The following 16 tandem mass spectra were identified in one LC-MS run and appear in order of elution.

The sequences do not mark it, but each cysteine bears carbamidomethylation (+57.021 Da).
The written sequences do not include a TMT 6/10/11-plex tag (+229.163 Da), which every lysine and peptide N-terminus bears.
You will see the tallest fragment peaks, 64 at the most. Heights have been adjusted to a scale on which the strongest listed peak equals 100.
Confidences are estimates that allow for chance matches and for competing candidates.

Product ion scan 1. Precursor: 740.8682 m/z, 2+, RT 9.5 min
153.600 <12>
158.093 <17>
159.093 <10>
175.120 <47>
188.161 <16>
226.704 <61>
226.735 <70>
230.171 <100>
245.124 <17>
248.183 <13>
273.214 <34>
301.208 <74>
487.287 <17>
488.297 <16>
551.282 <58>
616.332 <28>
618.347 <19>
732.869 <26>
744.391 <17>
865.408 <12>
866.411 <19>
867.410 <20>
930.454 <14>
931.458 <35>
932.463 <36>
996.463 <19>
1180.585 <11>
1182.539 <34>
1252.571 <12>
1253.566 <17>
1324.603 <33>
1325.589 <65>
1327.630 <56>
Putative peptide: AWEQADTSTSR [fairly high, 90%]
Precursor mass error: +4.2 ppm; Matched intensity: 43%
Interpreted peaks: y1-17 (158.09), imm W (159.09), y1 (175.12), tag ion (230.17), y2-17 (245.12), a1 (273.21), b1 (301.21), b2 (487.29), y5 (551.28), b3 (616.33), b4 (744.39), y8 (865.41), b6 (930.45)

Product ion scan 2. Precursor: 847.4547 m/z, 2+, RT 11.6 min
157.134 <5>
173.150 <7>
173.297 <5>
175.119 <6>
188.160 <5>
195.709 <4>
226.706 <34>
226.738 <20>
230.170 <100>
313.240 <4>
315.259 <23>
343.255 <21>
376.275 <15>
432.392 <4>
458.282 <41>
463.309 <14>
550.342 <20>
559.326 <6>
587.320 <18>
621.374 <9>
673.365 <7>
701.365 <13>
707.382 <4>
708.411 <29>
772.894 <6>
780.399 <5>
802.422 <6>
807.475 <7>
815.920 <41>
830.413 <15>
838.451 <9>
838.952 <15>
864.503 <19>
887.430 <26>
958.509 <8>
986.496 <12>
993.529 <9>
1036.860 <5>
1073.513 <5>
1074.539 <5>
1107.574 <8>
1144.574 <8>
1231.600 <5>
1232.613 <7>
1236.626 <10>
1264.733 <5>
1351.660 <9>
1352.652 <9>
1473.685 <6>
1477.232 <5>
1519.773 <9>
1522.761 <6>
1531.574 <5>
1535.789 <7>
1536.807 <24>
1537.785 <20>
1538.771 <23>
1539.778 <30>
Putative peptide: IDENEGVSASSK [fairly high, 90%]
Precursor mass error: +0.7 ppm; Matched intensity: 63%
Interpreted peaks: tag ion (230.17), a1 (315.26), b1 (343.26), y1 (376.28), b2 (458.28), y2 (463.31), y3 (550.34), a3 (559.33), b3 (587.32), y4 (621.37), a4 (673.37), b4 (701.37), y5 (708.41), a5 (802.42), y6 (807.48), b5 (830.41), precursor-18(2+) (838.45), precursor-17(2+) (838.95), y7 (864.50), b6 (887.43), a7 (958.51), b7 (986.50), y8 (993.53), b8 (1073.51), y9 (1107.57), b9 (1144.57), b10 (1231.60), b10 iso1 (1232.61), y10 (1236.63), y11 (1351.66), y11 iso1 (1352.65)

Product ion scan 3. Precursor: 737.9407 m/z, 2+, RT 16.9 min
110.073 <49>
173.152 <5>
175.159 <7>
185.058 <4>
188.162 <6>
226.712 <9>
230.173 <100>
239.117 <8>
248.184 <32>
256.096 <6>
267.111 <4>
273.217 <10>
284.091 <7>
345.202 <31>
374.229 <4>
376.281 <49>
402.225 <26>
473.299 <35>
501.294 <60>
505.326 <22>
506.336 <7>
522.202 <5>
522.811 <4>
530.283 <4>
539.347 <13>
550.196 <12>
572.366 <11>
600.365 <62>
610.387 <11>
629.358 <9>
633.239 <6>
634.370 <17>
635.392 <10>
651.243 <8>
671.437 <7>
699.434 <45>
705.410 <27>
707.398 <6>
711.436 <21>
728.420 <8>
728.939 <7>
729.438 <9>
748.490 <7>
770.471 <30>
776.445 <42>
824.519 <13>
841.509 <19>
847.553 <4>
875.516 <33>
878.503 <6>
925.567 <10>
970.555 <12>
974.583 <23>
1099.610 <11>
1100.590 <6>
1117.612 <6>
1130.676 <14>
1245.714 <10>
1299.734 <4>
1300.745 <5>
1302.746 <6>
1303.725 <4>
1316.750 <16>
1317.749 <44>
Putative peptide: DGVVVAAEEK [high, 99%]
Precursor mass error: +15.2 ppm; Matched intensity: 62%
Interpreted peaks: tag ion (230.17), b1 (345.20), a2 (374.23), y1 (376.28), b2 (402.23), a3 (473.30), b3 (501.29), y2 (505.33), y2 iso1 (506.34), a4 (572.37), b4 (600.37), y3 (634.37), a5 (671.44), b5 (699.43), y4 (705.41), precursor-18(2+) (728.94), precursor-18(2+) iso1 (729.44), b6 (770.47), y5 (776.45), b7 (841.51), y6 (875.52), b8 (970.56), y7 (974.58), y9 (1130.68)

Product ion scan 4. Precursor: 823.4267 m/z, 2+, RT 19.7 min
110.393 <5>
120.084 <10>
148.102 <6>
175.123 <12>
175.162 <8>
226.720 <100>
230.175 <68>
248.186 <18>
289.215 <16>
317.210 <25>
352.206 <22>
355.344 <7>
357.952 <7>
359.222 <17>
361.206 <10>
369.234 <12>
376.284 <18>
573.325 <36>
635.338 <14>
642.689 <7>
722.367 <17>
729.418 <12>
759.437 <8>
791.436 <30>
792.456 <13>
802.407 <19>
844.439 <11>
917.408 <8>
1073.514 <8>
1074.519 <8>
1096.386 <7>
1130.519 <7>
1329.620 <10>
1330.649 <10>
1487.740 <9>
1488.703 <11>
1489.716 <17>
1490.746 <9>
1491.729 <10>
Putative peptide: SPSLDDGGDGFPPR [fairly high, 90%]
Precursor mass error: +26.8 ppm; Matched intensity: 44%
Interpreted peaks: imm F (120.08), y1 (175.12), tag ion (230.18), a1 (289.22), b1 (317.21), y3-17 (352.21), y3 (369.23), y5 (573.33), b5 (729.42), y8 (802.41), b6 (844.44), y9 (917.41), b9 (1073.51), b9 iso1 (1074.52), b10 (1130.52), y13 (1329.62)

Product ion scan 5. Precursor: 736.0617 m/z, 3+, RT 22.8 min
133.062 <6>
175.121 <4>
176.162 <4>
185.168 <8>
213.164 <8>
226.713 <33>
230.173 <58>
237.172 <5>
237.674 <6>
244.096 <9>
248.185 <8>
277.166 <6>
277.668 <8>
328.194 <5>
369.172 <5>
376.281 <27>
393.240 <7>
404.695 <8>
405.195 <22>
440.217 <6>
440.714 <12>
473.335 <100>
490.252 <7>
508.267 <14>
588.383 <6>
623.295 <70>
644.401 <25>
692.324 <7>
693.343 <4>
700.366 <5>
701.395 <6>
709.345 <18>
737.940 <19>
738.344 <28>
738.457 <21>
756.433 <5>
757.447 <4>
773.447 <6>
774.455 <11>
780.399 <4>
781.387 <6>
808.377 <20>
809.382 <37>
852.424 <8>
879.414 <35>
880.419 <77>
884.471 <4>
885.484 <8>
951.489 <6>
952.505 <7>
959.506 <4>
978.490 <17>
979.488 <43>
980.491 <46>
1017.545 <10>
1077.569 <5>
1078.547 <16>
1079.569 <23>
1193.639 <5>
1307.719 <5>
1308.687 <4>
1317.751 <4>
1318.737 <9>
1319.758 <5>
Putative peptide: YDDNAAVVIDQEGNPK [high, 99%]
Precursor mass error: +14.2 ppm; Matched intensity: 39%; Organism: Arabidopsis thaliana
Interpreted peaks: tag ion (230.17), y2(2+) (237.17), int. VID (328.19), y1 (376.28), b1 (393.24), y2 (473.34), b2-18 (490.25), b2 (508.27), b3 (623.30), y4 (644.40), y5 (773.45), b5 (808.38), b6 (879.41), y6-17 (884.47), b7 (978.49)

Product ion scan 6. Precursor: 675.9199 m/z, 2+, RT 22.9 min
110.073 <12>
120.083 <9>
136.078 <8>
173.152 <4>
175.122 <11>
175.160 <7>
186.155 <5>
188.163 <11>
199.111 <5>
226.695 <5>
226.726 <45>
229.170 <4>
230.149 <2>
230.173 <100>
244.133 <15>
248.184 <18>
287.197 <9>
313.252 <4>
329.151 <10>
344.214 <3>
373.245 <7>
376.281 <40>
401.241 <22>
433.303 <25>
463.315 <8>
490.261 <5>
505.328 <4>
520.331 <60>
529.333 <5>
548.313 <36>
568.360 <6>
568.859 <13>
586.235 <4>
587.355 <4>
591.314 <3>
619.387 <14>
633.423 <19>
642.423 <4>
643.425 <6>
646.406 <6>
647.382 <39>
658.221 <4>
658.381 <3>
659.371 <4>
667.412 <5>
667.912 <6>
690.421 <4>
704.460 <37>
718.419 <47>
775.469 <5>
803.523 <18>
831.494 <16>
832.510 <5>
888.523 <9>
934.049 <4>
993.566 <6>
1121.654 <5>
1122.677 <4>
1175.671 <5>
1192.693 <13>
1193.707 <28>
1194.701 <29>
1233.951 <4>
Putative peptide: GNFVAIGSK [high, 99%]
Precursor mass error: +13.3 ppm; Matched intensity: 58%
Interpreted peaks: imm F (120.08), tag ion (230.17), b1 (287.20), a2 (373.25), y1 (376.28), b2 (401.24), y2 (463.32), y3 (520.33), b3 (548.31), a4 (619.39), y4 (633.42), b4 (647.38), precursor-17(2+) (667.41), precursor-17(2+) iso1 (667.91), a5 (690.42), y5 (704.46), b5 (718.42), y6 (803.52), b6 (831.49), b6 iso1 (832.51), b7 (888.52)

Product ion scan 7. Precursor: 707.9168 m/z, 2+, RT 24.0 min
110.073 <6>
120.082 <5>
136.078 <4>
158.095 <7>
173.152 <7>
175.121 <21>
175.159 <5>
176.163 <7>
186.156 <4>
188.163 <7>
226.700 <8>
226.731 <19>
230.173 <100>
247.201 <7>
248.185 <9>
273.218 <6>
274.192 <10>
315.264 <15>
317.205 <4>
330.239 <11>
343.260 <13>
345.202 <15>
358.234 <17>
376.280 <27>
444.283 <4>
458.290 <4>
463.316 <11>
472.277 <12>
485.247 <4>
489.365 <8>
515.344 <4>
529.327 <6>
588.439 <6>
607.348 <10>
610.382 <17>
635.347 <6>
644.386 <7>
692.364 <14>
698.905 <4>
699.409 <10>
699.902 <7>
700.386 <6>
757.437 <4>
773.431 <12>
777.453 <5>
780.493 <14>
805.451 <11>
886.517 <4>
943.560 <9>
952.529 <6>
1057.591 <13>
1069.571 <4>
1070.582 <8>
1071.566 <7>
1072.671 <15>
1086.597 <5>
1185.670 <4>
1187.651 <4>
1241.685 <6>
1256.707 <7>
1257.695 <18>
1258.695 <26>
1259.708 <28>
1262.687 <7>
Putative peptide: QNYGLFSK [high, 99%]
Precursor mass error: +11.9 ppm; Matched intensity: 46%
Interpreted peaks: imm F (120.08), imm Y (136.08), tag ion (230.17), a1 (330.24), b1 (358.23), y1 (376.28), a2 (444.28), y2 (463.32), b2 (472.28), a3 (607.35), y3 (610.38), b3 (635.35), b4 (692.36), precursor-18(2+) (698.91), precursor-17(2+) (699.41), precursor-17(2+) iso1 (699.90), a5 (777.45), y5 (780.49), b5 (805.45), y6 (943.56), b6 (952.53), y7 (1057.59)

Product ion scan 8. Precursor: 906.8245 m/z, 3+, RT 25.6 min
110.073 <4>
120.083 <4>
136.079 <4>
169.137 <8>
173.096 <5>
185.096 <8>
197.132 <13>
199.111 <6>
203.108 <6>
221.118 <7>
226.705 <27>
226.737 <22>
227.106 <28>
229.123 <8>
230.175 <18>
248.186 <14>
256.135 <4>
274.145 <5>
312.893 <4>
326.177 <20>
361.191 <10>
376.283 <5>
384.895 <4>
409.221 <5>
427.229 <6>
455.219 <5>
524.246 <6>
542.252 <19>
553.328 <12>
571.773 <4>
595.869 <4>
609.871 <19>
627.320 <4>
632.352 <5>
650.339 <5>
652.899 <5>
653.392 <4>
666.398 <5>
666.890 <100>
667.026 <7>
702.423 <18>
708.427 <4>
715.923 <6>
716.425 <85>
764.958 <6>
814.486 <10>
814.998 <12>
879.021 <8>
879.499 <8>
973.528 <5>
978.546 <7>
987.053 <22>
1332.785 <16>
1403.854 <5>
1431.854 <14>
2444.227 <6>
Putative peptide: EKNTSSLNVPVETDPEVEATT [fairly high, 90%]
Precursor mass error: +18.5 ppm; Matched intensity: 70%
Interpreted peaks: int. VP-28 (169.14), int. AT (173.10), int. VP (197.13), int. PE-28 (199.11), y2-18 (203.11), y2 (221.12), int. PE (227.11), int. VE (229.12), tag ion (230.18), y3-18 (274.15), int. PVE (326.18), int. PVET (427.23), int. PEVE (455.22), int. PVETD (542.25), b6(2+) (553.33), b7(2+) (609.87), int. PEVEAT (627.32), b8(2+) (666.89), b9(2+) (716.43), b10(2+) (764.96), b11(2+) (814.49), b11(2+) iso1 (815.00), b12(2+) (879.02), b14-17(2+) (978.55), b14(2+) (987.05), b8 (1332.79), a9 (1403.85), b9 (1431.85)

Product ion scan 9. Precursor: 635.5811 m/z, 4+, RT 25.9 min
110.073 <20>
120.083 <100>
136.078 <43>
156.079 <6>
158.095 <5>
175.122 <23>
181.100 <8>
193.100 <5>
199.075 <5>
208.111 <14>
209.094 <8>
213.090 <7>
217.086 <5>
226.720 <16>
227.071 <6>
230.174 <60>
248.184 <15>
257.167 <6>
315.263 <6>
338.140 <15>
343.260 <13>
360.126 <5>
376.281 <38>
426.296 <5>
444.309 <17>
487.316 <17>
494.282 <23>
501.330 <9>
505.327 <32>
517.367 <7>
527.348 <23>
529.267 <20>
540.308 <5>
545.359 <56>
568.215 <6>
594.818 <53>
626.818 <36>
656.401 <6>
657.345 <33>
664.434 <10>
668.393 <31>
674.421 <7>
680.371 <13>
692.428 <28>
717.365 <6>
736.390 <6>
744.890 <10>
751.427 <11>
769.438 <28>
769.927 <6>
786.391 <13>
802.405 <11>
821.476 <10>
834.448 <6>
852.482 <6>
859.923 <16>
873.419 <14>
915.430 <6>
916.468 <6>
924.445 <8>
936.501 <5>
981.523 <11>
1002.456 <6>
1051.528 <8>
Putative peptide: LTTFEDDEKESEYGYVR [high, 99%]
Precursor mass error: +16.6 ppm; Matched intensity: 59%; Organism: Arabidopsis thaliana
Interpreted peaks: imm F (120.08), imm Y (136.08), y1-17 (158.10), y1 (175.12), int. ES-18 (199.08), int. ES (217.09), tag ion (230.17), y2-17 (257.17), a1 (315.26), b1 (343.26), b2-18 (426.30), b2 (444.31), int. EK (487.32), y4 (494.28), a3 (517.37), b3-18 (527.35), b3 (545.36), y5 (657.35), a4 (664.43), b4-18 (674.42), y9(2+) (680.37), b4 (692.43), int. DDEK (717.37), y10-17(2+) (736.39), y10(2+) (744.89), y6 (786.39), y11(2+) (802.41), b5 (821.48), y12(2+) (859.92), y7 (873.42), y13-18(2+) (915.43), y13(2+) (924.45), b6 (936.50), y8 (1002.46), b7 (1051.53)

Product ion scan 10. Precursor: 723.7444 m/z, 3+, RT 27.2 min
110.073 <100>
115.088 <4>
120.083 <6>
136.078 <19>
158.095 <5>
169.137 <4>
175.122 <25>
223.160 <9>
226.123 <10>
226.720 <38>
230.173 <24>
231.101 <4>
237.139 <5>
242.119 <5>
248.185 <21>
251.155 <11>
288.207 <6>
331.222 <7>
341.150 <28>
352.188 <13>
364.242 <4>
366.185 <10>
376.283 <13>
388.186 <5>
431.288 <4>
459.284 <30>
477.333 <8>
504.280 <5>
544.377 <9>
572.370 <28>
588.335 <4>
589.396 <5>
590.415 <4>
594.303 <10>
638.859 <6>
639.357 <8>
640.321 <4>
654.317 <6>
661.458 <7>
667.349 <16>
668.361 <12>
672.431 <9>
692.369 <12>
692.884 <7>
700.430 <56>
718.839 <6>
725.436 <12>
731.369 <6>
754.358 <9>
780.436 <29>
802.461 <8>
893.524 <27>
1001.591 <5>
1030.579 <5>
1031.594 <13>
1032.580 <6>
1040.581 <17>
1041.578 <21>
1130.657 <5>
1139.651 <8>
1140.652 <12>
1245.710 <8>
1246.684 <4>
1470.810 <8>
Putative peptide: TQIQPQDVHLIYVTER [high, 99%]
Precursor mass error: +14.8 ppm; Matched intensity: 67%; Organism: Arabidopsis thaliana
Interpreted peaks: imm H (110.07), imm Y (136.08), y1-17 (158.10), y1 (175.12), int. HL-28 (223.16), int. QP (226.12), tag ion (230.17), int. TE (231.10), int. VH (237.14), int. HL (251.16), b1 (331.22), int. PQD (341.15), int. HLI (364.24), y3-17 (388.19), a2 (431.29), b2 (459.28), y4 (504.28), a3 (544.38), b3 (572.37), b9(2+) (638.86), b9(2+) iso1 (639.36), y5 (667.35), y5 iso1 (668.36), a4 (672.43), b4 (700.43), y6 (780.44), y7 (893.52), y8 (1030.58), b7 (1040.58), b7 iso1 (1041.58), b8 (1139.65), b8 iso1 (1140.65)

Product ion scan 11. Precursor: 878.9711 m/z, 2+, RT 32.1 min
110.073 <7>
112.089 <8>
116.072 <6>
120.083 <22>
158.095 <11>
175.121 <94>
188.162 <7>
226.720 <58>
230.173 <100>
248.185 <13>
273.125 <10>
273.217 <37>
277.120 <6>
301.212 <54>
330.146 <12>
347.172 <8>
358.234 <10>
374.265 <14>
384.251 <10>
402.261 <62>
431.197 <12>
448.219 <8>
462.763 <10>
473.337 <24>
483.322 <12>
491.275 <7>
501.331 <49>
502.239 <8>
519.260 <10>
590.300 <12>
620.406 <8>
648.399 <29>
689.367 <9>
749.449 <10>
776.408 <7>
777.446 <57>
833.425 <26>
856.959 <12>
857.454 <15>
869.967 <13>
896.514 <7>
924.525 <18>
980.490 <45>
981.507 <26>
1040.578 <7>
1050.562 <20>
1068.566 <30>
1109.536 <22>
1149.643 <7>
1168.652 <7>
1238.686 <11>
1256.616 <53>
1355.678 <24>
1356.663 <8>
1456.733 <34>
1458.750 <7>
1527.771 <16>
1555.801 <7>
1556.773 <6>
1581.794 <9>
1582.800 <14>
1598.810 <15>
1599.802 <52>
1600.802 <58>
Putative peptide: ATVFEFGSVAATGDR [high, 99%]
Precursor mass error: +16.0 ppm; Matched intensity: 77%
Interpreted peaks: imm R-17 (112.09), imm F (120.08), y1-17 (158.10), y1 (175.12), tag ion (230.17), y2-17 (273.13), a1 (273.22), int. FE (277.12), b1 (301.21), y3-17 (330.15), y3 (347.17), a2 (374.27), b2-18 (384.25), b2 (402.26), y4-17 (431.20), y4 (448.22), a3 (473.34), b3-18 (483.32), b3 (501.33), y5-17 (502.24), y5 (519.26), y6 (590.30), a4 (620.41), b4 (648.40), y7 (689.37), a5 (749.45), y8 (776.41), b5 (777.45), y9 (833.43), precursor-18(2+) (869.97), a6 (896.51), b6 (924.53), y10 (980.49), y10 iso1 (981.51), a8 (1040.58), b8-18 (1050.56), b8 (1068.57), y11 (1109.54), b9-18 (1149.64), b10 (1238.69), y12 (1256.62), y13 (1355.68), y13 iso1 (1356.66), y14 (1456.73), b14 (1582.80)

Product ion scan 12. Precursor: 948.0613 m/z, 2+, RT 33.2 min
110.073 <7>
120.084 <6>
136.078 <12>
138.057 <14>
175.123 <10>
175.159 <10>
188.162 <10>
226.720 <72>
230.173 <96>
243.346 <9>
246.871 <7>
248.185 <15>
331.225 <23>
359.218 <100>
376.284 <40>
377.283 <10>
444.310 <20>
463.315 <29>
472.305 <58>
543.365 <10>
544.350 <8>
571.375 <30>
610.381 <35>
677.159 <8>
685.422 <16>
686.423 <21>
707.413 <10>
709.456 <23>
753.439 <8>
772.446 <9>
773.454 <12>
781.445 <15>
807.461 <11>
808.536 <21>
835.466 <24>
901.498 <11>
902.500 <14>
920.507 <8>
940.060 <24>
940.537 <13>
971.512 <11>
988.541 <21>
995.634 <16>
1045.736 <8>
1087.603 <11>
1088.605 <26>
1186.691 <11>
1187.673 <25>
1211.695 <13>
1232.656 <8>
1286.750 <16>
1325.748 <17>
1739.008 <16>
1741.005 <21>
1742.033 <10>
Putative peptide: EIVNSESVVVFSK [high, 99%]
Precursor mass error: +13.9 ppm; Matched intensity: 52%; Organism: Arabidopsis thaliana
Interpreted peaks: imm F (120.08), tag ion (230.17), a1 (331.23), b1 (359.22), y1 (376.28), y1 iso1 (377.28), a2 (444.31), y2 (463.32), b2 (472.31), b3 (571.38), y3 (610.38), b4 (685.42), y4 (709.46), b5 (772.45), y5 (808.54), b6 (901.50), b7-17 (971.51), b7 (988.54), b8 (1087.60), b9 (1186.69)

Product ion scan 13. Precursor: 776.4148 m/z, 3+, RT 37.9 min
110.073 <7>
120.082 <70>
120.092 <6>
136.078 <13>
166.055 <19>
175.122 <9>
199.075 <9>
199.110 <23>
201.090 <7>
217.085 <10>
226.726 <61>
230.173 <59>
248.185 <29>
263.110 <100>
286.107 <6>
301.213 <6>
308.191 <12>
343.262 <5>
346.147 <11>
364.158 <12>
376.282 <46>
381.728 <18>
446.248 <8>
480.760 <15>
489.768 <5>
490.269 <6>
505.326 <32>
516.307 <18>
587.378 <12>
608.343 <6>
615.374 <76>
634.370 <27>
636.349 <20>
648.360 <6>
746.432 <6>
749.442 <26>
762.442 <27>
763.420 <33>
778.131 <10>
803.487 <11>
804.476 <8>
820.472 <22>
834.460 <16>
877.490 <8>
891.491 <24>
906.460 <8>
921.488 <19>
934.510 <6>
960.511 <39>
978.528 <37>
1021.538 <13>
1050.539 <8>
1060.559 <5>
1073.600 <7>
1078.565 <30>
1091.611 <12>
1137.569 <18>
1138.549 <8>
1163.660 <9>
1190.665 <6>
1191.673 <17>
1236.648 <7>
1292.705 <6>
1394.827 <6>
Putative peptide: TANVFESIVSESAEEEK [high, 99%]
Precursor mass error: +12.0 ppm; Matched intensity: 53%
Interpreted peaks: imm F (120.08), int. ES-18 (199.08), int. AE (201.09), int. ES (217.09), tag ion (230.17), int. FES-18 (346.15), int. FES (364.16), y1 (376.28), y2 (505.33), b3 (516.31), a4 (587.38), b4 (615.37), y3 (634.37), b5 (762.44), y4 (763.42), y5 (834.46), b6 (891.49), y14(2+) (906.46), y6 (921.49), b7-18 (960.51), b7 (978.53), y7 (1050.54), b8-18 (1073.60), b8 (1091.61), y8 (1137.57), b9 (1190.67), y9 (1236.65)

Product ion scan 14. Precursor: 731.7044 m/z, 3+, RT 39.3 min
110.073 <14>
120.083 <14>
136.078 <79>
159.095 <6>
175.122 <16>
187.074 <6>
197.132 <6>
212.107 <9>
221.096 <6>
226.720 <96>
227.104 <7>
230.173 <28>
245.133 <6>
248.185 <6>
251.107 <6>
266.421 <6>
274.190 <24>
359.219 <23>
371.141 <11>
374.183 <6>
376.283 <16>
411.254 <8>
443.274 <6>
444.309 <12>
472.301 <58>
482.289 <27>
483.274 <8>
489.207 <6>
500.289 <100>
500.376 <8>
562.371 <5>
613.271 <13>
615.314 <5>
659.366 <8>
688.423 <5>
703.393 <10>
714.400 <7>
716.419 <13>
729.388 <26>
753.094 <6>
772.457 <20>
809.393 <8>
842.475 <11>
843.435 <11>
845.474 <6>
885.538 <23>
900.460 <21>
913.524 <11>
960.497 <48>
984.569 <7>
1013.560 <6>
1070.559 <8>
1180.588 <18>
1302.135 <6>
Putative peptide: EIPFEDYGLGEVDPEVR [fairly high, 90%]
Precursor mass error: +3.3 ppm; Matched intensity: 60%
Interpreted peaks: imm F (120.08), imm Y (136.08), y1 (175.12), int. GE (187.07), int. YG (221.10), int. PE (227.10), tag ion (230.17), int. PF (245.13), y2 (274.19), b1 (359.22), a2 (444.31), b2 (472.30), y4-18 (482.29), int. PFED (489.21), y4 (500.29), y5 (615.31), a4 (688.42), y6 (714.40), b4 (716.42), y7 (843.44), b5 (845.47), y8 (900.46), b6 (960.50), y9 (1013.56), y10 (1070.56), b8 (1180.59)

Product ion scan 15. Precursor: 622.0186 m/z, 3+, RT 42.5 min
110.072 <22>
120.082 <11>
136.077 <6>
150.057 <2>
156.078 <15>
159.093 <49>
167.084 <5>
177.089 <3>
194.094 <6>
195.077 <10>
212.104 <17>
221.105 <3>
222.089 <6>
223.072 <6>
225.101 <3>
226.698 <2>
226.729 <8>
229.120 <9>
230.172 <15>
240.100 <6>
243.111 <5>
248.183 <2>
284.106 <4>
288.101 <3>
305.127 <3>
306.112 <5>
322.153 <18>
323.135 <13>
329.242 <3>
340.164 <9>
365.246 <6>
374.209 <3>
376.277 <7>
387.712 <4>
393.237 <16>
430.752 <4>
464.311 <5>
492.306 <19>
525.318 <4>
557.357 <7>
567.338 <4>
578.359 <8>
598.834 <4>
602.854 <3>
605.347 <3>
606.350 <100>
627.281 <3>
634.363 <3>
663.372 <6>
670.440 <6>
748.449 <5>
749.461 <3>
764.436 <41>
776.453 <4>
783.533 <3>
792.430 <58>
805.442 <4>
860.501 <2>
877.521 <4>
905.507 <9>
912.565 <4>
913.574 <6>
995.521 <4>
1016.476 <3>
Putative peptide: VLDLIEHM[+15.9949]ALVAASH [fairly high, 90%]
Precursor mass error: +11.4 ppm; Matched intensity: 15%
Interpreted peaks: imm H (110.07), y1 (156.08), y2-18 (225.10), tag ion (230.17), y2 (243.11), b1 (329.24), b7(2+) (525.32), b3 (557.36), b8(2+) (598.83), b9(2+) (634.36), b4 (670.44), b5 (783.53), b6 (912.57)

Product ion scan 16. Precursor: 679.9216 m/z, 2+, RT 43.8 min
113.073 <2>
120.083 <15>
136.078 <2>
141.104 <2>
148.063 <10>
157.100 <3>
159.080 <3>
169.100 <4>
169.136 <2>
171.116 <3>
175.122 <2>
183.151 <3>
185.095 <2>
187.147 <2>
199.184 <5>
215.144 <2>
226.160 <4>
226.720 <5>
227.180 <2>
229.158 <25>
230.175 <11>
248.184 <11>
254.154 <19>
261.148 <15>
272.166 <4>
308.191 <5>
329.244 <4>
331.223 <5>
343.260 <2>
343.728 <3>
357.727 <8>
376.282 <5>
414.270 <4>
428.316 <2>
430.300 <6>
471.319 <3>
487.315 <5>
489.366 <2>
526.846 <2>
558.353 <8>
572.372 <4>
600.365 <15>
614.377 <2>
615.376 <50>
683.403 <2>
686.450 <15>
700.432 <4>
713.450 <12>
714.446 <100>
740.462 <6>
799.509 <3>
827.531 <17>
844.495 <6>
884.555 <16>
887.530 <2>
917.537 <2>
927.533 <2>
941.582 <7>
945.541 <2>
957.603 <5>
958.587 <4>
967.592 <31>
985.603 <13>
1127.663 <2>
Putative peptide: TVGAGVIGTILE [high, 99%]
Precursor mass error: +19.6 ppm; Matched intensity: 63%
Interpreted peaks: y1 (148.06), int. VG (157.10), int. GT (159.08), int. IG (171.12), int. TI-28 (187.15), int. IL-28 (199.18), int. TI (215.14), int. IL (227.18), tag ion (230.18), int. IGT-18 (254.15), y2 (261.15), int. IGT (272.17), b1 (331.22), b3 (487.32), b4 (558.35), b5 (615.38), a6 (686.45), b6 (714.45), b7 (827.53), b8 (884.56), a9 (957.60), b9-18 (967.59), b9 (985.60)

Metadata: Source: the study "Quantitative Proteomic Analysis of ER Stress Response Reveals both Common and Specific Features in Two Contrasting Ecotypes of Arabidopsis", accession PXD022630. In terms of species, the sample is from Arabidopsis thaliana. The sample: material: whole seedlings. Cleaved with trypsin. Acquisition: HCD on Q Exactive.